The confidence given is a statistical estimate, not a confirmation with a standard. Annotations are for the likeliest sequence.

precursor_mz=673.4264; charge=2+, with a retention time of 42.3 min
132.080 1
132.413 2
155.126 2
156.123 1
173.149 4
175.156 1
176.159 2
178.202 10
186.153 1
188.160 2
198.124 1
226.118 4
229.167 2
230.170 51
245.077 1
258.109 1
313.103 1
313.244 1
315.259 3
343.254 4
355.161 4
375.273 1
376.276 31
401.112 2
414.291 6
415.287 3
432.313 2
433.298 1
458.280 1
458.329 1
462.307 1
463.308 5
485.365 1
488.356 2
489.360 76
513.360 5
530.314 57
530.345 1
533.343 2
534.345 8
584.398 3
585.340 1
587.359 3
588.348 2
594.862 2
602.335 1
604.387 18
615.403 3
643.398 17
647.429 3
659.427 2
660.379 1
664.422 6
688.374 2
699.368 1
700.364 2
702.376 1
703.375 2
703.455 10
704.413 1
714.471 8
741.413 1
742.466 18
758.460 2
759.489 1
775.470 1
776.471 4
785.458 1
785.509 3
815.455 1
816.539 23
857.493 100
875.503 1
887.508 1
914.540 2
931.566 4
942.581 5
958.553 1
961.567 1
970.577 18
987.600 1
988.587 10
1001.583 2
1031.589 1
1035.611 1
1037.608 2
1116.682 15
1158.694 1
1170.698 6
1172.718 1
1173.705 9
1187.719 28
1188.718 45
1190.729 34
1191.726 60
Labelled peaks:
* 376.28 = y1 +K[TMT6plex]
* 489.36 = y2 +I
* 604.39 = y3 +D
* 703.46 = y4 +V
* 816.54 = y5 +I
* 931.57 = y6 +D
* 988.59 = y7 +G
* 415.29 = b2 +K[TMT6plex]G
* 530.31 = b3 +D
* 643.40 = b4 +I
* 742.47 = b5 +V
* 857.49 = b6 +D
* 970.58 = b7 +I
* 587.36 = y3-NH3
* 914.54 = y6-NH3
* 615.40 = a4
* 714.47 = a5
* 942.58 = a7
* 664.42 = parent-H2O++
* 230.17 = whole tag
Interpretation: K[TMT6plex]GDIVDIK[TMT6plex]
Conf.: very likely
Not ruled out: [TMT6plex]-KGDIVDIK[TMT6plex] (long shot)
Localization is not certain.
PTMs: a TMT 6/10/11-plex tag on K1 and a TMT 6/10/11-plex tag on K8; Elemental formula: C55[13C]8H110N12[15N]2O17; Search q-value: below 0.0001; Taxon: Mus musculus; Residues whose order the peaks leave open: none

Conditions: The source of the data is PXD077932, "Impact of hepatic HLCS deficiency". The biological source of the sample is Mus musculus. Proteolysis: trypsin. The measurements used Orbitrap Fusion Lumos as the mass spectrometer and HCD for fragmentation.